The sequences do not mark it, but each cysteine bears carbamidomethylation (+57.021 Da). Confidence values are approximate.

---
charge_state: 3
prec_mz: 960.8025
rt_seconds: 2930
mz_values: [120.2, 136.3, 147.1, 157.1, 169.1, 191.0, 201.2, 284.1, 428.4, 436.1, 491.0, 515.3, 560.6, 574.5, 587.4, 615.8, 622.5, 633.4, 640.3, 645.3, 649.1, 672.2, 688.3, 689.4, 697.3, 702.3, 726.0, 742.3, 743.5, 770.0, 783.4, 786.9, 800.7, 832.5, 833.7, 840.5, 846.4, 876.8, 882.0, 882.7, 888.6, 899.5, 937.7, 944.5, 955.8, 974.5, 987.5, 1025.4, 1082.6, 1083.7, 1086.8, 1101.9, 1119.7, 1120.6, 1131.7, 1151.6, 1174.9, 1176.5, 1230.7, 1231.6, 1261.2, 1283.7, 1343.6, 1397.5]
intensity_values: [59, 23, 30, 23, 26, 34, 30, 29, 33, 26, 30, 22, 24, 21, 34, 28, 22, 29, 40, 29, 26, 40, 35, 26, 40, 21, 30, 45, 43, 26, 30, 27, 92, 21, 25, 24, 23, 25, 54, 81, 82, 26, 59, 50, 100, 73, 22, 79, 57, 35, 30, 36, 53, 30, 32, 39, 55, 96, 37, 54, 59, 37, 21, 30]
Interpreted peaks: 147.1: y1, 574.5: y6, 645.3: y7, 742.3: y8, 436.1: y9(2+), 1086.8: y11, 587.4: y12(2+), 1230.7: y13, 615.8: y13(2+), 1343.6: y14, 672.2: y14(2+), 974.5: y20(2+), 1025.4: y21(2+), 783.4: y24(3+), 1231.6: y25(2+), 832.5: b8, 1119.7: b11, 560.6: b11(2+), 726.0: b14(2+), 702.3: b7-NH3, 987.5: b10-NH3, 191.0: a2, 120.2: Imm-F, 136.3: Imm-Y, 1120.6: b11 isotope
ID: AFAEDGKLTADYPASIGSSEKPAPDGSAK
Probability correct: 99%
Elemental formula: C125H194N32O46
Precursor error: +1.1 ppm
Explained intensity: 35%
Bond coverage: 15 of 28
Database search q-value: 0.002

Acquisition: Origin (species): Methylorubrum extorquens PA1. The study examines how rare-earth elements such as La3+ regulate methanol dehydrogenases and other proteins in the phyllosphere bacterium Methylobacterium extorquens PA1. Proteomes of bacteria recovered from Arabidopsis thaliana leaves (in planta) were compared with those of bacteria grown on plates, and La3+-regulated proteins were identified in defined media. The sample: strain: PA1; material: bacterial cells; setting: in planta (Arabidopsis thaliana phyllosphere). Peptides were produced with trypsin as the protease. Spectra from Orbitrap Fusion, fragmentation method HCD. Fragment m/z values are accurate only to about 0.5.